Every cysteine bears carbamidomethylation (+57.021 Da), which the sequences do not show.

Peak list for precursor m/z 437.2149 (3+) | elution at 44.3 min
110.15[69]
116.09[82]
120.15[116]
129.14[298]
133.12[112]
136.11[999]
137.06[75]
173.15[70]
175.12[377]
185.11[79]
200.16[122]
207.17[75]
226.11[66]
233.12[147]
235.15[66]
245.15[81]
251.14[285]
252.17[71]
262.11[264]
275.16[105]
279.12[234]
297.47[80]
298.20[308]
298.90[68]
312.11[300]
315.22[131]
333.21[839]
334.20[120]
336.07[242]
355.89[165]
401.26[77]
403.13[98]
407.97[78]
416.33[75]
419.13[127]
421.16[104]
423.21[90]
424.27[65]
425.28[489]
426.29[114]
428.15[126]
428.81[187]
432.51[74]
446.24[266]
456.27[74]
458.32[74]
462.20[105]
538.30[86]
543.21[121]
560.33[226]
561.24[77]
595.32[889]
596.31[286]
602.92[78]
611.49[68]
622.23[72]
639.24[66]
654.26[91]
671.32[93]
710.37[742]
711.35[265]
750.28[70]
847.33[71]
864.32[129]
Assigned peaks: immonium F 120.15, y1 175.12, b2 200.16, y2-17 245.15, y2 262.11, b3-17 298.20, b5(2+) 312.11, b3 or y3-18 315.22, y3 333.21, y4 446.24, b4 462.20, y5 560.33, y5 isotope 561.24, b5 622.23, y6-17 671.32, b6 750.28, b7-17 847.33, b7 864.32
Potential peptides:
- AKDFCQNIASR: 99%
Molecular formula: C54H88N18O18S
Monoisotopic mass: 1308.6245 Da
Error: -1.2 ppm
Cleavages seen: 8 of 10
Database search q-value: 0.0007
Observed mass: 1308.623 Da
Stretches of unproven order: A1-K2, D3-F4

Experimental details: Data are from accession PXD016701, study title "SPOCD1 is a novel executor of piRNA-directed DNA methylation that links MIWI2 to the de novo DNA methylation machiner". Sample from Mus musculus. Conditions of this sample: material: foetal testis; time: embryonic day 16.5; genotype: wild type; treatment: benzonase; extract: anti-HA immunoprecipitation. Enzyme used for proteolysis: trypsin. The spectra come from Orbitrap Fusion Lumos, and fragmentation was by HCD. The fragment scans are low resolution (about ±0.5 m/z).